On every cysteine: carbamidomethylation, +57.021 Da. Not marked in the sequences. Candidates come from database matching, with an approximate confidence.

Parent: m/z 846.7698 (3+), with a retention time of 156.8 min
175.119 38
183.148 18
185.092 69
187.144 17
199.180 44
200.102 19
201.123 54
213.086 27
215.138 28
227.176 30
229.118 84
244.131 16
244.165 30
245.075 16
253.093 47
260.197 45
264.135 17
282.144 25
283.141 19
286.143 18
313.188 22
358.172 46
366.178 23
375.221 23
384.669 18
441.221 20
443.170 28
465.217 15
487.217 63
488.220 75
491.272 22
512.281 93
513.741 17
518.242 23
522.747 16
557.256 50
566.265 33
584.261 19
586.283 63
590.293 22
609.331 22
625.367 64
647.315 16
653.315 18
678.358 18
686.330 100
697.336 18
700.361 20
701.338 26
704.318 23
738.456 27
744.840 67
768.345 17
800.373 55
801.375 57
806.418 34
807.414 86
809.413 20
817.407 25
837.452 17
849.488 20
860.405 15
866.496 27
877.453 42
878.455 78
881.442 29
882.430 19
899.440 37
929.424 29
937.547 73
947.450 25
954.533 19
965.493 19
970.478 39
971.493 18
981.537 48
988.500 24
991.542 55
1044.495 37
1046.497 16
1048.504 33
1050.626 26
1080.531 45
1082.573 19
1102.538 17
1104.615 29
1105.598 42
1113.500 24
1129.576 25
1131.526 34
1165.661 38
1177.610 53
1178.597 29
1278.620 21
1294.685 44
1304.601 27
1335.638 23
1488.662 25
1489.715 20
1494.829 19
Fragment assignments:
  260.197 y2 +LK
  375.221 y3 +D
  512.281 y4 +H
  625.367 y5 +I
  313.188 y5++
  738.456 y6 +L
  866.496 y7 +Q
  937.547 y8 +A
  1050.626 y9 +L
  1165.661 y10 +D
  1294.685 y11 +E
  1494.829 y13 +SI
  1177.610 y20++
  185.092 b2 +SP
  282.144 b3 +P
  653.315 b6 +PHH
  768.345 b7 +D
  384.669 b7++
  881.442 b8 +I
  441.221 b8++
  1044.495 b9 +Y
  522.747 b9++
  1131.526 b10 +S
  566.265 b10++
  1488.662 b13 +IED
  744.840 b13++
  801.375 b14++ +L
  849.488 y7-NH3
  264.135 b3-H2O
  513.741 b9-H2O++
  1113.500 b10-H2O
  557.256 b10-H2O++
  366.178 internal HDI
  584.261 internal PPHHD
Top candidate: SPPPHHDIYSIEDLAQLIHDLK
Confidence: near certain
Calculated monoisotopic mass: 2537.2914 Da | Intensity explained: 36% | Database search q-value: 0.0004 | Residues whose order the peaks leave open: S1-P2, P4-H6, L21-K22

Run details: Origin (species): Cupriavidus metallidurans CH34. Sample conditions: medium: Tris-buffered mineral salt medium with sodium gluconate. Protease for the digest: trypsin. MS/MS on Orbitrap Exploris 480, fragmentation by HCD.